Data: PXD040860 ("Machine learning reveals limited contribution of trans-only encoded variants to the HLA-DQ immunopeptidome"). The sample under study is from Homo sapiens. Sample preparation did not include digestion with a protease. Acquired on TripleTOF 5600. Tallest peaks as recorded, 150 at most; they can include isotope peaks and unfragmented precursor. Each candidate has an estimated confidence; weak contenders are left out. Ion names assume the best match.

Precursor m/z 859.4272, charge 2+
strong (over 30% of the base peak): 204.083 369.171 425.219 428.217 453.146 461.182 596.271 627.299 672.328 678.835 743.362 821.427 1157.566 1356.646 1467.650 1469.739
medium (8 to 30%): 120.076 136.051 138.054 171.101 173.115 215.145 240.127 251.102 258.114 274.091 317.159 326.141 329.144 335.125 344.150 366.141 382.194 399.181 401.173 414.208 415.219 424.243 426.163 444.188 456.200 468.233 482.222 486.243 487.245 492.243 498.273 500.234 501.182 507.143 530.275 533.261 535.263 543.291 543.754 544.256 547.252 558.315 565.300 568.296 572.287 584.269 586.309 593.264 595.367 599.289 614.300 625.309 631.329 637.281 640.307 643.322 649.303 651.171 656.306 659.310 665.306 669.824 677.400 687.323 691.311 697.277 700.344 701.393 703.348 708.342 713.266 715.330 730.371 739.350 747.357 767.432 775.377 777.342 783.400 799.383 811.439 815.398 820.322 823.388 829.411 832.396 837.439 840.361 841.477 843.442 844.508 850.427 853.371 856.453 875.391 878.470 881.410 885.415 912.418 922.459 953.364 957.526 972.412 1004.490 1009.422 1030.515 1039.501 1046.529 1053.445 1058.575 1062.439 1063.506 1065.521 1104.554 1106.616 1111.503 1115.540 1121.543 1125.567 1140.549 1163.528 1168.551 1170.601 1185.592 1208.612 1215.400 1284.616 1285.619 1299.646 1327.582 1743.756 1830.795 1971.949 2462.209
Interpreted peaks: 1104.554 y10; 428.217 b4; 614.300 b5 +W; 843.442 b7 +KT; 1157.566 b10 +NEA; 1285.619 b11 +Q; 643.322 b11(2+); 1356.646 b12 +A; 678.835 b12(2+); 1469.739 b13 +I; 415.219 y4-H2O; 543.291 y5-H2O; 544.256 y5-NH3; 743.362 y7-H2O; 596.271 b5-H2O; 535.263 b9-NH3(2+); 1140.549 b10-NH3; 669.824 b12-H2O(2+); 850.427 parent-H2O(2+); 444.188 internal EQW; 530.275 internal WKTN; 572.287 internal EQWK
Peptide candidates:
1. VAEQWKTNEAQAIET | 99%
Mods: none
Elemental formula: C74H116N20O27
Monoisotopic mass: 1716.8319 Da
Bond coverage: 7 of 14
From protein: Ubiquitin-conjugating enzyme E2 N (UBE2N, P61088)
Species: Homo sapiens
Observed mass: 1716.840 Da